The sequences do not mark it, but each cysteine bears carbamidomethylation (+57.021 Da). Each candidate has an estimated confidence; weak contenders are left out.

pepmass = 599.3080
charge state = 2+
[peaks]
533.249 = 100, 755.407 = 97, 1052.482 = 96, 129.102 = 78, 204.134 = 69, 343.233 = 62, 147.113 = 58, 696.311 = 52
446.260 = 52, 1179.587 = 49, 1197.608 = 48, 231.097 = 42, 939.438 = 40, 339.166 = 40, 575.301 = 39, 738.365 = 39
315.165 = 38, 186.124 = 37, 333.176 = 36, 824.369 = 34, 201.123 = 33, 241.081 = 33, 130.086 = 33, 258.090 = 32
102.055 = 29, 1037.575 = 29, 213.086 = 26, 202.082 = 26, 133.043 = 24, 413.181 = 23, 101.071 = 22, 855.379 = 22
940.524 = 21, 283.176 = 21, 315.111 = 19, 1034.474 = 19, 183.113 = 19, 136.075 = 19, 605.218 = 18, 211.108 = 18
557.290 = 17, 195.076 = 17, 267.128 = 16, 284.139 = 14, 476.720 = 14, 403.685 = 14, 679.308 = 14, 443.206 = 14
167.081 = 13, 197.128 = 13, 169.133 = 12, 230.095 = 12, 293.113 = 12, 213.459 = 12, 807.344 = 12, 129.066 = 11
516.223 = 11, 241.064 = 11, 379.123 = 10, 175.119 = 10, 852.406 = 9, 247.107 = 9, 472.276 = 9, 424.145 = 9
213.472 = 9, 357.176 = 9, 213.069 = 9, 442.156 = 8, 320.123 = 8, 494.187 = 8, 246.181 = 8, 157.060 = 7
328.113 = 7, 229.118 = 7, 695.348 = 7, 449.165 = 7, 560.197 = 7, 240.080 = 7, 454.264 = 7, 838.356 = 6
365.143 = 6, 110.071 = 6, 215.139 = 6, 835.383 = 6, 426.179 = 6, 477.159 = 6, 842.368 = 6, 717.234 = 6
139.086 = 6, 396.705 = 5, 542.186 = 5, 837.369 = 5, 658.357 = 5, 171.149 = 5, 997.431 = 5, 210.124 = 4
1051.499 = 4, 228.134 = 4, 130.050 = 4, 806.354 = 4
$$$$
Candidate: CPGKPWEPVK (almost certain, 99%)
Precursor mass error: +0.2 ppm; Matched intensity: 34%; Backbone bonds with an ion: 9 of 9; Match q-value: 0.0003; From protein: T-kininogen 1 isoform X1 (kng1.S, A0A8J1KTU5); Protein's organism: Xenopus laevis
Assignments: 755.407 y6 | 129.102 y1-H2O | 343.233 y3 | 147.113 y1 | 1197.608 prec | 130.086 y1-NH3 | 258.090 b2 | 102.055 Imm-E | 1037.575 y9 | 133.043 a1 | 413.181 int(PWE) | 855.379 b7 | 940.524 y8 | 283.176 int(PGK) | 315.111 b3 | 1034.474 b9-NH3 | 476.720 b8^2+ | 443.206 b4 | 230.095 a2 | 472.276 y4 | 246.181 y2 | 695.348 int(PGKPWE) | 240.080 b2-H2O | 454.264 y4-H2O | 838.356 b7-NH3 | 426.179 b4-NH3 | 837.369 b7-H2O | 658.357 y5 | 1051.499 b9

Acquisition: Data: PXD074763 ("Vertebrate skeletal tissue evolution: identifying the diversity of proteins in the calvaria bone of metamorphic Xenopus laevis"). The sample was sourced from Xenopus laevis. Experimental condition: material: calvaria bone (frontoparietal); time: stage NF60 (metamorphic tadpole). Digested with trypsin. The experiment used Q Exactive HF-X as its mass spectrometer. Fragments with a clear isotope pattern were recalculated as singly charged ions.